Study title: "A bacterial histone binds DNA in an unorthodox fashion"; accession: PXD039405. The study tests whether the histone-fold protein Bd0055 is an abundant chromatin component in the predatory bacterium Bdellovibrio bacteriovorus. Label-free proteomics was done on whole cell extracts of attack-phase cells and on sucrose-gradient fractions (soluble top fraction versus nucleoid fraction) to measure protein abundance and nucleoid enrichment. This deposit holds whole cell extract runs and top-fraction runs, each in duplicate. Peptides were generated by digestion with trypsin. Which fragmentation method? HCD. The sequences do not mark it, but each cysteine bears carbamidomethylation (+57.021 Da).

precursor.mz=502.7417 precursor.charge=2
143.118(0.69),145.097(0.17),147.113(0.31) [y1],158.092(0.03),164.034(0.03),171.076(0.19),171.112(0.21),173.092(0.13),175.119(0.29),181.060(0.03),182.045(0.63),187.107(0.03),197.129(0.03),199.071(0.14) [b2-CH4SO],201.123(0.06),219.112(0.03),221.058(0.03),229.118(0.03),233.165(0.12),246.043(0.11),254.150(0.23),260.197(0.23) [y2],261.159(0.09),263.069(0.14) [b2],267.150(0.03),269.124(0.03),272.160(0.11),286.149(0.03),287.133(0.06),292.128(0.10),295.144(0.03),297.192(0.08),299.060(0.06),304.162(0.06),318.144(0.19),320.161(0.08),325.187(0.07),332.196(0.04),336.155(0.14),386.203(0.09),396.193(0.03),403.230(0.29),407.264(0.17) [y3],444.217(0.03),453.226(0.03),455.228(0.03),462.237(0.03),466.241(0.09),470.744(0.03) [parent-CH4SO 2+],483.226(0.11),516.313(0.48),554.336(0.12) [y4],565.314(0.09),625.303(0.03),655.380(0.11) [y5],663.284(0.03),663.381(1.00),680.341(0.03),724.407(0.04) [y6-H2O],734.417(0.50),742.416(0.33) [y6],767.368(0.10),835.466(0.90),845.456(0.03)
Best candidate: DM(+15.99)STFFIK [good, 90%]
Calculated mass: 1003.4685 Da
Error: +0.4 ppm
Matched intensity: 16%
Cleavages seen: 6 of 7
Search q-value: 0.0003
Precursor neutral mass: 1003.469 Da
Order not fixed by the main ion series: D1-M2
Likely co-fragmented peptide: GITAFIVER/2 at m/z 503.29, with b2 = 171.112, y1 = 175.119, b3 = 272.160, y2 = 304.162, y3 = 403.230, y4 = 516.313, y5 = 663.381, y6 = 734.417, y7 = 835.466